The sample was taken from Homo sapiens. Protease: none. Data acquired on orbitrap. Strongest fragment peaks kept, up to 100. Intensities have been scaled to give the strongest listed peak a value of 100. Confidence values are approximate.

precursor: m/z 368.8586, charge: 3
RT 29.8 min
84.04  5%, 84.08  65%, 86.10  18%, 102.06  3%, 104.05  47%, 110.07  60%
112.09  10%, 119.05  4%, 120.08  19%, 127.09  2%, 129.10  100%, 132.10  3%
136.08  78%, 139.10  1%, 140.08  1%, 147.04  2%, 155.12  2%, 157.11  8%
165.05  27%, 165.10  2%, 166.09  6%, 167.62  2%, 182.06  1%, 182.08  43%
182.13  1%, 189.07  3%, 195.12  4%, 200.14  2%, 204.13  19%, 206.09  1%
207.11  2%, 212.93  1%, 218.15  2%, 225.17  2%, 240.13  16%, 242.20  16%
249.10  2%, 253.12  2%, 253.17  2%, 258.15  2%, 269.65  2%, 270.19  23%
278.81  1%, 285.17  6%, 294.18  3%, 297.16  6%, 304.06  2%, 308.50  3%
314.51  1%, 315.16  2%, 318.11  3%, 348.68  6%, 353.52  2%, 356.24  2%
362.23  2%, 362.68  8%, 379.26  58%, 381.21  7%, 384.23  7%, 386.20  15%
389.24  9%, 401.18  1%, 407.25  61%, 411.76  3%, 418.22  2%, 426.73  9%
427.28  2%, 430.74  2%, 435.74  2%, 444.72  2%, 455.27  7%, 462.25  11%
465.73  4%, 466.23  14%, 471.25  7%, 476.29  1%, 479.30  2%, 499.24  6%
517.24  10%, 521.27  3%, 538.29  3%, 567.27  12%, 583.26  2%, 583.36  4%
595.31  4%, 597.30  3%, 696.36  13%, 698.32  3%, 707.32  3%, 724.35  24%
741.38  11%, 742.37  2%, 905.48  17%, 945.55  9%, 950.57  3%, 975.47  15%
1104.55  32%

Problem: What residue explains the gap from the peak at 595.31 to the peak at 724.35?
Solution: The gap comes to 129.04. The residue that fits is glutamate (E), residue mass 129.04.

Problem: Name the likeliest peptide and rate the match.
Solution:
1. RIHMGEKAY - 99%

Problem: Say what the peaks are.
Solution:
136.08	immonium Y
84.08	immonium K-NH3
407.25	b3
110.07	immonium H
379.26	a3
104.05	immonium M
182.08	y1
724.35	b6
270.19	b2
204.13	b3²⁺
86.10	immonium L/I
905.48	b8-H2O
240.13	internal EK-H2O
242.20	a2
386.20	internal GEKA
466.23	y8-NH3²⁺
696.36	a6
567.27	y5
462.25	b8²⁺
112.09	immonium R-NH3
426.73	b7²⁺
389.24	b3-H2O
362.68	b6²⁺
381.21	y3
297.16	internal GEK-H2O
84.04	immonium E-H2O
465.73	y8-H2O²⁺
595.31	b5
195.12	b3-H2O²⁺
102.06	immonium E
521.27	b4-NH3
707.32	b6-NH3
538.29	b4
318.11	internal MGE
189.07	internal MG
698.32	y6
127.09	b2-NH3²⁺
200.14	internal KA
253.12	y2
253.17	b2-NH3
258.15	internal EK
315.16	internal GEK
418.22	b7-NH3²⁺
269.65	b4²⁺

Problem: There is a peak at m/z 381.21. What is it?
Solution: The annotation at m/z 381.21 is y3, which stands for the last 3 residues (KAY), charge 1+.

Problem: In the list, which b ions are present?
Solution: b2, b3, b4, b5, b6, b7 and b8.

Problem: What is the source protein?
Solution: Zinc finger protein 440 (ZNF440, Q8IYI8), residues 276 to 284.